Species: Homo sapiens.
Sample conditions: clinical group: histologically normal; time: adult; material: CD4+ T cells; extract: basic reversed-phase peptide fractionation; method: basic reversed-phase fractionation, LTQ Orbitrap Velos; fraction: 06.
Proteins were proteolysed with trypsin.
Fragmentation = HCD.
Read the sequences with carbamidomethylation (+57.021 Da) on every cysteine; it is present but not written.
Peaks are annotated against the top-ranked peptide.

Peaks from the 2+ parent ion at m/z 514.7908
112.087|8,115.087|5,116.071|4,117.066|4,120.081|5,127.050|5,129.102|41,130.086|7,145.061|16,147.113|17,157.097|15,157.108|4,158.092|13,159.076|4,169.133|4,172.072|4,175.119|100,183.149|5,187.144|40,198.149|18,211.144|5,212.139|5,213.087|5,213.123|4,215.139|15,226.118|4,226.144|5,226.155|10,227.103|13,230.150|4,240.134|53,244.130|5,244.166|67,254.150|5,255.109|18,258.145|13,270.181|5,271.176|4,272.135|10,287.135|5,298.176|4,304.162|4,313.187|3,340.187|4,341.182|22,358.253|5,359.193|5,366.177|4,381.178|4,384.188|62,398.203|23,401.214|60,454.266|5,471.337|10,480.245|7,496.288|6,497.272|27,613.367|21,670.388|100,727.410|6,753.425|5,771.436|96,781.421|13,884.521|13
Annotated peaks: 175.119: y1 +R, 304.162: y2 +E, 401.214: y3 +P, 613.367: y5 +VL, 670.388: y6 +G, 771.436: y7 +T, 884.521: y8 +L, 145.061: b1 +(+43.01)-T, 258.145: b2 +L, 359.193: b3 +T, 157.108: y1-H2O, 158.092: y1-NH3, 287.135: y2-NH3, 384.188: y3-NH3, 496.288: y4-H2O, 753.425: y7-H2O, 240.134: b2-H2O, 341.182: b3-H2O, 398.203: b4-H2O, 497.272: b5-H2O, 117.066: a1, 230.150: a2, 129.102: GV-CO internal, 157.097: GV internal, 159.076: TG internal, 183.149: LP-CO internal, 187.144: LT-CO internal, 211.144: LP internal, 215.139: LT internal, 227.103: PE internal, 270.181: GVL internal, 340.187: LPE internal, 112.087: R-NH3 immonium
Suggested sequence: (+43.01)-TLTGVLPER [99%]
Error: +0.8 ppm | Cleavages seen: 7 of 8 | Protein: Ubiquitin-like domain-containing CTD phosphatase 1 (UBLCP1, Q8WVY7) | Residues: 34-42 | Precursor neutral mass: 1027.567 Da